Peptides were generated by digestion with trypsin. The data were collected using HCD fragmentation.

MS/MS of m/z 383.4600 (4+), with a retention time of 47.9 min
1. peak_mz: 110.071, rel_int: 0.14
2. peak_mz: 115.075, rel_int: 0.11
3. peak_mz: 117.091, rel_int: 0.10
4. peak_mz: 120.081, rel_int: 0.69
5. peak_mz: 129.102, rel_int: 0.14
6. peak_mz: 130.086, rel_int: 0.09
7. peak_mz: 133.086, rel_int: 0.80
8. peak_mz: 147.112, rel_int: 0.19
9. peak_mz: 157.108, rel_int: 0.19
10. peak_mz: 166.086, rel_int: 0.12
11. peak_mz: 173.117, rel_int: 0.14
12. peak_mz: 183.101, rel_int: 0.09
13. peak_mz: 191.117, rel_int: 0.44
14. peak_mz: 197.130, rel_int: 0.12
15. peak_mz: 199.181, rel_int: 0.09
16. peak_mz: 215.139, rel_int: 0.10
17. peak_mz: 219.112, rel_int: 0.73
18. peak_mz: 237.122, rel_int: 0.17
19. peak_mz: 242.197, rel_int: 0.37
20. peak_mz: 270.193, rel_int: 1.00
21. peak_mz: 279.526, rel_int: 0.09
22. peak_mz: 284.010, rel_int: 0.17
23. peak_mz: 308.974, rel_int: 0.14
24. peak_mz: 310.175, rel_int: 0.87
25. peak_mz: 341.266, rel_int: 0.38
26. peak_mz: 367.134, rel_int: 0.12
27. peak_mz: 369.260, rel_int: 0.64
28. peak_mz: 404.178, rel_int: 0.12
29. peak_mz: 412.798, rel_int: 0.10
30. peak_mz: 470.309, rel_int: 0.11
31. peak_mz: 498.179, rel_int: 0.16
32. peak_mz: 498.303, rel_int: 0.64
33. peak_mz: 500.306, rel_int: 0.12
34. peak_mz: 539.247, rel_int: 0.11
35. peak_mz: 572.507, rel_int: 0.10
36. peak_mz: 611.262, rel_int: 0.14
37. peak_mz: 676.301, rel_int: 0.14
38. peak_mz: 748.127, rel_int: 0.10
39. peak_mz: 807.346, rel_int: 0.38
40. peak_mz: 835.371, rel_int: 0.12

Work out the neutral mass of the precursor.
1529.811 Da = 4 × (m/z − 1.00728).

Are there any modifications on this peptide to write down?
No modifications to list.

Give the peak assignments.
147.112 [y1+], 310.175 [y2+], 539.247 [y4+], 676.301 [y5+], 807.346 [y6+], 404.178 [y6++], 270.193 [b2+], 369.260 [b3+], 498.303 [b4+], 129.102 [y1-H2O+], 130.086 [y1-NH3+], 242.197 [a2+], 341.266 [a3+], 470.309 [a4+], 367.134 [internal-HND], 498.179 [internal-MHND], 110.071 [Imm-H]

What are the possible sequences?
{"RLVELLMHNDYK": "90%"}

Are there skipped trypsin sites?
1 altogether: after R1.

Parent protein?
Importin subunit alpha-5 (KPNA1, P52294), residues 300 to 311 (not unique: other genes encoding it, 2).

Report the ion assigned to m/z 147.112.
Identity of m/z 147.112: y1+ - the last residue (K), charge 1+.

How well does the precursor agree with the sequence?
The computed m/z is 383.4579; the error is therefore +5.5 ppm.